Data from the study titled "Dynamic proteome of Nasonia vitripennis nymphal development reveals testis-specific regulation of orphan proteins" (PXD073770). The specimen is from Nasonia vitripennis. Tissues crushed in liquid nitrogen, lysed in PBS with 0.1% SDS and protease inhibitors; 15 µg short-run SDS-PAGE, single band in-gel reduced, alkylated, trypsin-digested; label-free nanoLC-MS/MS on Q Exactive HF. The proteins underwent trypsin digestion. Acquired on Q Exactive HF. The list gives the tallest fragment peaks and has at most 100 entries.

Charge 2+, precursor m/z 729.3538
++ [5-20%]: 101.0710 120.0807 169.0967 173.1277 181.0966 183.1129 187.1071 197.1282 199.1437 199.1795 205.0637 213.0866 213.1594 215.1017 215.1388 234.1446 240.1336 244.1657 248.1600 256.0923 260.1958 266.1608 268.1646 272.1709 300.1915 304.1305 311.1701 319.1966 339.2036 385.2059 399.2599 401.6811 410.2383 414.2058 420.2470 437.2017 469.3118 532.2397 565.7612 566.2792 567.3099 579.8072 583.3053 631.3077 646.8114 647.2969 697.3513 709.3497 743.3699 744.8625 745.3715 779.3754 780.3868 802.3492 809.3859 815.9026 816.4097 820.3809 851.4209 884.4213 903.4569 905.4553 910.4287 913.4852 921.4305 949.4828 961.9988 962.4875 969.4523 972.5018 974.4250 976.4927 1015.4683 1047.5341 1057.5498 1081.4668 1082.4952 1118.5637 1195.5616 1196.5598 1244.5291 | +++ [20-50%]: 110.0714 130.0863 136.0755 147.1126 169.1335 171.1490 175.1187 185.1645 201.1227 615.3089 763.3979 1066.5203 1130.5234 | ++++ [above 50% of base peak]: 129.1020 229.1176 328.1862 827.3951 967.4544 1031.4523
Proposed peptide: LDVVGM[Oxidation]PM[Oxidation]YTATK
Probability: 99%
Calculated mass: 1456.6942 Da | Precursor mass error: -0.8 ppm | Backbone bonds with an ion: 10 of 12 | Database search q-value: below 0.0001 | Measured neutral mass: 1456.693 Da | Residues the ladder does not order: L1-D2, P7-M8
Matched peaks: 129.1020 [y1-H2O]; 130.0863 [y1-NH3]; 136.0755 [imm Y]; 147.1126 [y1]; 201.1227 [a2]; 229.1176 [b2]; 248.1600 [y2]; 300.1915 [a3]; 304.1305 [internal VGM[Oxidation]]; 319.1966 [y3]; 328.1862 [b3]; 414.2058 [y7²⁺]; 420.2470 [y4]; 437.2017 [internal YTAT]; 565.7612 [y10²⁺]; 566.2792 [y5-NH3]; 567.3099 [b6-CH4SO]; 583.3053 [y5]; 615.3089 [y11²⁺]; 631.3077 [b6]; 697.3513 [precursor-CH4SO²⁺]; 763.3979 [y7-CH4SO]; 809.3859 [y7-H2O]; 827.3951 [y7]; 910.4287 [y8-CH4SO]; 967.4544 [y9-CH4SO]; 974.4250 [y8]; 1031.4523 [y9]; 1066.5203 [y10-CH4SO]; 1130.5234 [y10]